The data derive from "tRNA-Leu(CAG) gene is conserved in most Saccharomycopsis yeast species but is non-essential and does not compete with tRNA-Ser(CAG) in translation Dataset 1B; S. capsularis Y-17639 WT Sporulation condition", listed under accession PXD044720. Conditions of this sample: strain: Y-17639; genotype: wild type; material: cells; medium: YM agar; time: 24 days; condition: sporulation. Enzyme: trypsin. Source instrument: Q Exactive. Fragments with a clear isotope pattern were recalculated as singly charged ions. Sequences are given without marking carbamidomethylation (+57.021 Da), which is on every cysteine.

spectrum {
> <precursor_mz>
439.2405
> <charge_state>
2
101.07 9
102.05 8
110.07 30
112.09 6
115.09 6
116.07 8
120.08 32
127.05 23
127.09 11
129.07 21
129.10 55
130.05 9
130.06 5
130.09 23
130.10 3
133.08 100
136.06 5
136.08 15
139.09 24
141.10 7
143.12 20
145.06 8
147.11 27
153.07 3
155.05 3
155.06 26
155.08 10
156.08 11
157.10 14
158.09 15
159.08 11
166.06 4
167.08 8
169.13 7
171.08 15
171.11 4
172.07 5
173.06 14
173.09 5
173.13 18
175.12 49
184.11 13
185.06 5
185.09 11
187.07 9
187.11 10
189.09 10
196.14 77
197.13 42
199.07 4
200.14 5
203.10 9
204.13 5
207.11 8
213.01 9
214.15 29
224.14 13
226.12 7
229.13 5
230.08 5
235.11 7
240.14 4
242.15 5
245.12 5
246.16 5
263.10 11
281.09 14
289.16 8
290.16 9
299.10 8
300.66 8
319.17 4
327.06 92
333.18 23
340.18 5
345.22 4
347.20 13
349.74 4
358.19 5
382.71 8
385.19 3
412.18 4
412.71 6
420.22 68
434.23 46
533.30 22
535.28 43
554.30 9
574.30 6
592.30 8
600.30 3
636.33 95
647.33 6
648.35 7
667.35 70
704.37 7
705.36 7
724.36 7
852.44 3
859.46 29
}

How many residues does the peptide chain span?
8 residues in total.

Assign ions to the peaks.
ion	m/z
y1 +R	175.12
y2 +A	246.16
y3 +T	347.20
y4 +S	434.23
y5 +T	535.28
y6 +T	636.33
b2 +QI	242.15
y1-NH3	158.09
y2-NH3	229.13
b2-H2O	224.14
a1	101.07
a2	214.15
immonium R-NH3	112.09

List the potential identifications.
QITTSTAR
Chance of being right: 0.99

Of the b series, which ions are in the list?
b2.